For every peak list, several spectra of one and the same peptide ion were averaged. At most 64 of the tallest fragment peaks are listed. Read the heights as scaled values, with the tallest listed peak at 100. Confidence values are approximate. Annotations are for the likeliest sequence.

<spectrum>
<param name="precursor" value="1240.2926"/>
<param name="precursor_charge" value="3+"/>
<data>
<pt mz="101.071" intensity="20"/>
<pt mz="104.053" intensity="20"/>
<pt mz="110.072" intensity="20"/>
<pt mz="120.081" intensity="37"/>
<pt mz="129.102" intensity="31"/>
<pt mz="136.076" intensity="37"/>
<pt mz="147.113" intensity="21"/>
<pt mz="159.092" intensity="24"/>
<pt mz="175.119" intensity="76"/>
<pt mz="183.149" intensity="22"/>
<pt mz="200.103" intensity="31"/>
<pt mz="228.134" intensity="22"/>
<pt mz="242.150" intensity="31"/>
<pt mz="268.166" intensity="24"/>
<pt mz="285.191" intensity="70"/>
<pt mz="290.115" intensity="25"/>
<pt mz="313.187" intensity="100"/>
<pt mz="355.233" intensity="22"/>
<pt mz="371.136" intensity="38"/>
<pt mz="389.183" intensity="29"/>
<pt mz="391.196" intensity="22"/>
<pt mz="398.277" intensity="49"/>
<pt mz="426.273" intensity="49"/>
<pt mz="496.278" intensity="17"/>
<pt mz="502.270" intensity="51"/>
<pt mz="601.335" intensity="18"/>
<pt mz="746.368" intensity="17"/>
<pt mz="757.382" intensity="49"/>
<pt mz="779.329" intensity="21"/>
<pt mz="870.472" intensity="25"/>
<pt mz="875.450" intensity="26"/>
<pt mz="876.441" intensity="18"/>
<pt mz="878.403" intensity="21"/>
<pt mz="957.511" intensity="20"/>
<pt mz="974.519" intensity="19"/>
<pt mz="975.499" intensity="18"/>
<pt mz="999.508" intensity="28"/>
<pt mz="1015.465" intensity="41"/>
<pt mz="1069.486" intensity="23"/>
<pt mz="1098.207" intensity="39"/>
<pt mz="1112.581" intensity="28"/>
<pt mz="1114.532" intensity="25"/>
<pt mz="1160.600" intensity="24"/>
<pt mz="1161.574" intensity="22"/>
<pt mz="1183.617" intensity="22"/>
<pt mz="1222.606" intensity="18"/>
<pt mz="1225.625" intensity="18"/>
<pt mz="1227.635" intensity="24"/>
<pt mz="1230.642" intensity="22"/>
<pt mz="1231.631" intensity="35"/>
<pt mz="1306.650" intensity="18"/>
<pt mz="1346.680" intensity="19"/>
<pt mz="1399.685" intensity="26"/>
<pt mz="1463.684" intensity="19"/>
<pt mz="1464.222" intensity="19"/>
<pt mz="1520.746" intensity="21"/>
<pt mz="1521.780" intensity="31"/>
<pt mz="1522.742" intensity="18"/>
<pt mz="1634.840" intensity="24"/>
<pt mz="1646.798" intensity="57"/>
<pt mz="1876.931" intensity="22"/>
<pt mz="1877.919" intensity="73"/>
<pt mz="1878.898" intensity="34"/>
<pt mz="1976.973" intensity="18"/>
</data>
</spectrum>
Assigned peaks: 175.12 is y1, 391.20 is y3, 779.33 is y6, 878.40 is y7, 1015.47 is y8, 1114.53 is y9, 1227.64 is y10, 1112.58 is y19++, 1306.65 is y23++, 1399.69 is y25++, 1464.22 is y26++, 200.10 is b3, 313.19 is b4, 426.27 is b5, 1161.57 is y20-NH3++, 1876.93 is b19-NH3, 285.19 is a4, 398.28 is a5, 242.15 is internal AGL, 268.17 is internal PLG, 355.23 is internal AGLL, 496.28 is internal PLGVE, 101.07 is Imm-Q, 104.05 is Imm-M, 110.07 is Imm-H, 159.09 is Imm-W
Proposed sequence: AAGLLPLGVEGEN(deam)SADWIVVDLGDVIVHVMQEESR [90%]
Mods: deamidation on N13
Chemical formula: C163H260N42O55S
Backbone bonds with an ion: 14 of 34
Protein match: Ribosomal silencing factor RsfS (rsfS, P0AAT6)
Protein positions: 61-95
Protein's organism: Escherichia coli

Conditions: Taxonomy: Escherichia coli. Fragmentation type: HCD.